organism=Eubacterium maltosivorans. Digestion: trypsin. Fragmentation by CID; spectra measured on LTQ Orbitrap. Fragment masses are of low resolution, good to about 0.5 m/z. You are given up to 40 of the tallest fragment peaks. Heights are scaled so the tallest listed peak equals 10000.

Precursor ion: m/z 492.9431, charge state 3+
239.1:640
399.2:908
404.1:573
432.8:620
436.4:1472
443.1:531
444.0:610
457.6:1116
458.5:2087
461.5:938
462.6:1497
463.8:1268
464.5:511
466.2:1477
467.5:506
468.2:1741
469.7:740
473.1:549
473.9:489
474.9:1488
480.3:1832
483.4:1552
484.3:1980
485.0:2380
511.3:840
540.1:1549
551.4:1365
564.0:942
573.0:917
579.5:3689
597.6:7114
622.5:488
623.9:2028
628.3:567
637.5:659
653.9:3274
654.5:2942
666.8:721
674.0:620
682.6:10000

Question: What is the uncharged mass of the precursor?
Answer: The m/z less the proton mass (1.00728), all multiplied by 3, is 1475.807 Da.

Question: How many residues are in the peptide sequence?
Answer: The peptide has 15 residues.

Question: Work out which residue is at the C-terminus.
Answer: K, that is, lysine.

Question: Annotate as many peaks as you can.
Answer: y9^2+ at 468.2, y10^2+ at 511.3, y11^2+ at 540.1, y12^2+ at 597.6, y13^2+ at 653.9, y13^3+ at 436.4, y14^2+ at 682.6, b4 at 399.2, b10-18^2+ at 480.3, b13-18^2+ at 628.3

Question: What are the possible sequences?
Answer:
* IGIDGSVVVHQPAGK - 99%

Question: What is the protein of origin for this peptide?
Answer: Acetate kinase (ackA, A0A4P9CFG8), residues 34 to 48.